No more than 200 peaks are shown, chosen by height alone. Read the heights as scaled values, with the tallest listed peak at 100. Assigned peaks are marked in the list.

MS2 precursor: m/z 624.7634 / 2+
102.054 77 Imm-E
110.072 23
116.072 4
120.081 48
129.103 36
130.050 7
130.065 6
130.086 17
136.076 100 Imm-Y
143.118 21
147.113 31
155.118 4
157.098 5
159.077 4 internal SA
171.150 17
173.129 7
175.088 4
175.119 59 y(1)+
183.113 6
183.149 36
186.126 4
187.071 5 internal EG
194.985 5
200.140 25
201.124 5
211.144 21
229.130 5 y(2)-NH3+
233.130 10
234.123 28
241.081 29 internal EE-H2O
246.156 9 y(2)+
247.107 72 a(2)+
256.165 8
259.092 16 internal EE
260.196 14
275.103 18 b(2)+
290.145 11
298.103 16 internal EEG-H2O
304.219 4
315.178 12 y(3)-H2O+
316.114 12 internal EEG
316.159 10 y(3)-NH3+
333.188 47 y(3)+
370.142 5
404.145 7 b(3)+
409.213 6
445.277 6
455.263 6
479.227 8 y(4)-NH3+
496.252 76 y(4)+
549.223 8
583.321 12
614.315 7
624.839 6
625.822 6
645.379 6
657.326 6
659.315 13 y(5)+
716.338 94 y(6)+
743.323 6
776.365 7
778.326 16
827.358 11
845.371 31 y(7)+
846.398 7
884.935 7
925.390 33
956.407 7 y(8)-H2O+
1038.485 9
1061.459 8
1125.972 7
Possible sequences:
* [-17.0265]-QYEEGYYSAR [0.99]
Molecular formula: C56H73N13O20 | Precursor mass error: +2.2 ppm | Intensity explained: 55% | Protein match: Nucleoside transporter/FeoB GTPase Gate domain-containing protein (TPE_2781, S6A2C5) | Observed mass: 1247.512 Da | Residues the ladder does not order: Q1-Y2

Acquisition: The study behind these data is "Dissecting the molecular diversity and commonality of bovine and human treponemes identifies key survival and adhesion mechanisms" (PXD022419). Experimental condition: organism: Treponema pedis; material: cell pellet. The protease here was trypsin. MS instrument: Q Exactive.